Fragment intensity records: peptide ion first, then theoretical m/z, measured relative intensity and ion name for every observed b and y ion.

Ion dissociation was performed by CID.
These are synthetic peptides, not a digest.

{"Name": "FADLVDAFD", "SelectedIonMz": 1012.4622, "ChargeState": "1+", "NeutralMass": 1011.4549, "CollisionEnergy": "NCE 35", "x": [334.140, 447.224, 546.292, 566.246, 661.319, 679.330, 732.356, 794.357, 865.394, 879.425], "y": [40, 50, 120, 40, 110, 10, 350, 20, 40, 999], "label": ["b3+", "b4+", "b5+", "y5+", "b6+", "y6+", "b7+", "y7+", "y8+", "b8+"]}

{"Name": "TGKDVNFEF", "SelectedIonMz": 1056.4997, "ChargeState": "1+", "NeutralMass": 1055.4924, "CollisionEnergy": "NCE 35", "x": [402.198, 501.267, 556.240, 615.310, 655.309, 762.378, 770.336, 891.421, 898.430, 955.452], "y": [70, 240, 20, 160, 50, 569, 10, 999, 200, 20], "label": ["b4+", "b5+", "y4+", "b6+", "y5+", "b7+", "y6+", "b8+", "y7+", "y8+"]}

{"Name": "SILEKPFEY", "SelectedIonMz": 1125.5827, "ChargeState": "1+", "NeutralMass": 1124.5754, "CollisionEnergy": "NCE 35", "x": [443.250, 458.192, 555.245, 571.345, 668.398, 683.340, 812.383, 815.466, 925.467, 944.509], "y": [480, 10, 310, 160, 90, 480, 230, 170, 290, 999], "label": ["b4+", "y3+", "y4+", "b5+", "b6+", "y5+", "y6+", "b7+", "y7+", "b8+"]}

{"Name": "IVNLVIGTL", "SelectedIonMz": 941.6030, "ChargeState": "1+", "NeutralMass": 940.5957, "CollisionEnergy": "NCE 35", "x": [327.203, 403.255, 440.287, 502.324, 539.355, 652.439, 709.461, 810.508, 828.519], "y": [140, 20, 300, 30, 639, 649, 280, 999, 30], "label": ["b3+", "y4+", "b4+", "y5+", "b5+", "b6+", "b7+", "b8+", "y8+"]}

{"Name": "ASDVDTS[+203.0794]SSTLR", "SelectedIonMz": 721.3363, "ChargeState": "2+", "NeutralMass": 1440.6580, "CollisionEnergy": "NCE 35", "x": [274.103, 288.203, 373.172, 389.251, 427.217, 476.283, 477.741, 488.199, 563.315, 584.788, 589.246, 642.302, 879.358, 954.474, 966.390, 1069.501, 1168.569, 1283.596], "y": [220, 150, 859, 659, 30, 759, 60, 819, 999, 30, 839, 100, 120, 639, 170, 589, 20, 10], "label": ["b3+", "y2+", "b4+", "y3+", "y6++", "y4+", "y7++", "b5+", "y5+", "y9++", "b6+", "y10++", "b7+", "y7+", "b8+", "y8+", "y9+", "y10+"]}

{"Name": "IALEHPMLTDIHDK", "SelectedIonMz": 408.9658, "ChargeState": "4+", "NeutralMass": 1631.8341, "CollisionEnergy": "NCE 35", "x": [185.128, 243.457, 256.645, 357.183, 364.682, 396.707, 399.199, 402.869, 445.884, 483.578, 496.250, 507.257, 535.271, 561.287, 564.314, 603.800, 627.310, 668.322, 728.357], "y": [80, 10, 200, 80, 20, 10, 30, 10, 40, 999, 10, 629, 40, 120, 20, 60, 10, 60, 10], "label": ["b2+", "y6+++", "y4++", "y9+++", "y6++", "b7++", "y3+", "y10+++", "y11+++", "y12+++", "b13+++", "y13+++", "y9++", "b10++", "b5+", "y10++", "y5+", "y11++", "y6+"]}

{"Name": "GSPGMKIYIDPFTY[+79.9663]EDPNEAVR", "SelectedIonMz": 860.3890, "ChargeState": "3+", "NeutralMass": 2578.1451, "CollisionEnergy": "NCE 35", "x": [274.187, 299.135, 343.185, 345.224, 400.698, 430.175, 474.267, 531.768, 558.270, 580.294, 586.735, 588.310, 637.258, 653.829, 671.354, 685.363, 704.352, 710.793, 759.319, 800.390, 816.833, 825.867, 834.418, 873.375, 890.389, 929.432, 947.502, 954.906, 996.428, 1011.448, 1053.450, 1062.529, 1075.496, 1117.971, 1141.016, 1153.490, 1159.582, 1169.527, 1172.462, 1203.024, 1218.053, 1273.510, 1306.650, 1407.698, 1420.578, 1517.631], "y": [40, 10, 40, 140, 20, 40, 90, 20, 30, 20, 50, 60, 360, 70, 130, 999, 200, 60, 959, 619, 490, 110, 200, 30, 260, 340, 569, 100, 30, 140, 60, 749, 70, 80, 20, 110, 30, 100, 270, 350, 60, 130, 220, 20, 20, 20], "label": ["y2+", "b4+", "y6++", "y3+", "y7++", "b5+", "y4+", "b10++", "b6+", "b11++", "y9++", "y5+", "y10++", "b12++", "b7+", "y6+", "b13++", "y11++", "y12++", "y7+", "y13++", "b14++", "b8+", "y14++", "b15++", "y8+", "b9+", "y15++", "b17++", "y16++", "b18++", "b10+", "y17++", "b19++", "y18++", "b20++", "b11+", "y19++", "y9+", "b21++", "y20++", "y10+", "b12+", "b13+", "y11+", "y12+"]}

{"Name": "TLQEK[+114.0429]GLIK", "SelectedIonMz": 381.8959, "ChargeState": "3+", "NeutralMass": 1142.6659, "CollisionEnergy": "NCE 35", "x": [147.113, 187.144, 215.139, 215.655, 260.197, 336.724, 343.198, 357.693, 373.281, 401.245, 430.302, 442.745, 465.274, 472.240, 499.287, 521.816, 672.440, 884.484], "y": [90, 819, 430, 40, 80, 170, 60, 130, 90, 130, 290, 50, 999, 70, 50, 190, 10, 20], "label": ["y1+", "y3++", "b2+", "y4++", "y2+", "y5++", "b3+", "b5++", "y3+", "y6++", "y4+", "b7++", "y7++", "b4+", "b8++", "y8++", "y5+", "b7+"]}

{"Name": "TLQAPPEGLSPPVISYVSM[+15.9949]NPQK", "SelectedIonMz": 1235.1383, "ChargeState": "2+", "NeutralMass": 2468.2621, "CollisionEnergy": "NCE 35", "x": [720.334, 737.383, 794.404, 819.403, 907.488, 982.466, 994.520, 1028.525, 1064.043, 1069.498, 1128.073, 1182.582, 1287.694, 1378.703, 1400.778, 1475.756, 1562.788, 1675.872, 1732.894, 1749.942, 1958.989], "y": [20, 20, 10, 10, 70, 20, 140, 999, 200, 70, 40, 40, 20, 10, 50, 350, 170, 20, 60, 20, 20], "label": ["y6+", "b7+", "b8+", "y7+", "b9+", "y8+", "b10+", "y19++", "y20++", "y9+", "y21++", "y10+", "b13+", "y12+", "b14+", "y13+", "y14+", "y15+", "y16+", "b17+", "y18+"]}

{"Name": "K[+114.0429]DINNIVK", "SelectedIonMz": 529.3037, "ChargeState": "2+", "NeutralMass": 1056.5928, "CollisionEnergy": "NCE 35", "x": [246.181, 350.175, 350.721, 358.172, 359.265, 406.717, 456.251, 471.256, 585.299, 587.351, 699.342, 700.435, 812.426, 815.462, 911.495], "y": [300, 10, 10, 230, 140, 40, 20, 230, 80, 529, 150, 999, 390, 370, 500], "label": ["y2+", "b5++", "y6++", "b2+", "y3+", "b6++", "b7++", "b3+", "b4+", "y5+", "b5+", "y6+", "b6+", "y7+", "b7+"]}